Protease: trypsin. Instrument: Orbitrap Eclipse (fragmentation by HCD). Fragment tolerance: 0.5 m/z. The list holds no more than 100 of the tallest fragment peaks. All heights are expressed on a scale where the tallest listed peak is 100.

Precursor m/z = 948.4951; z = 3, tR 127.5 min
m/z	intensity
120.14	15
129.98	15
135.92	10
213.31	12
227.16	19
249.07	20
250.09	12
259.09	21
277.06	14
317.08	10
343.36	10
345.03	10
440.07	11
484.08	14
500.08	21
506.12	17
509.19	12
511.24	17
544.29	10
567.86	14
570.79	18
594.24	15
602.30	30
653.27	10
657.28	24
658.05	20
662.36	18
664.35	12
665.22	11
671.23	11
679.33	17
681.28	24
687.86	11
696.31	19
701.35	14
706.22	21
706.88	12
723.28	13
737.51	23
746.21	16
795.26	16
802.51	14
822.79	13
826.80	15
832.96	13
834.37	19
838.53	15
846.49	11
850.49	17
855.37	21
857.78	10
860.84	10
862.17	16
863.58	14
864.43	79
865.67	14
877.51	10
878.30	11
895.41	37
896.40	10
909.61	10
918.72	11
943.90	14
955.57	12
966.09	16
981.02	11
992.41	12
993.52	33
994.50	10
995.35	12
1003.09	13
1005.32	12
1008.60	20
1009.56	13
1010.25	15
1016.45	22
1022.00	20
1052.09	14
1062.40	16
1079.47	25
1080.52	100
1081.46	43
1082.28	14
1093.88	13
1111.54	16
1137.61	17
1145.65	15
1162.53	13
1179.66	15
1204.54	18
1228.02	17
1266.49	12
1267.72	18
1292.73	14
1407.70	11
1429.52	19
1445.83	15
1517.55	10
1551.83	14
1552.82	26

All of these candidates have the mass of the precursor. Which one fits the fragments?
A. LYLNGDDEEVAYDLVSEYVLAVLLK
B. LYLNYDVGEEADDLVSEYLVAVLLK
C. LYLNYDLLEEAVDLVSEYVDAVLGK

Best fit: C
b and y ions that find a matching peak: 4 for A, 5 for B and 17 for C.

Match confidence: very strong, 99%
Assignments:
135.92 → imm Y
259.09 → b2-H2O+
277.06 → b2+
317.08 → y3+
602.30 → y6+
701.35 → y7+
832.96 → b14++
864.43 → y8+
895.41 → b7+
896.40 → b7+ isotope
918.72 → y17++
993.52 → y9+
994.50 → y9+ isotope
1008.60 → b8+
1009.56 → b8+ isotope
1080.52 → y10+
1081.46 → y10+ isotope
1137.61 → b9+
1162.53 → y11-NH3+
1179.66 → y11+
1266.49 → b10+
1292.73 → y12+
1407.70 → y13+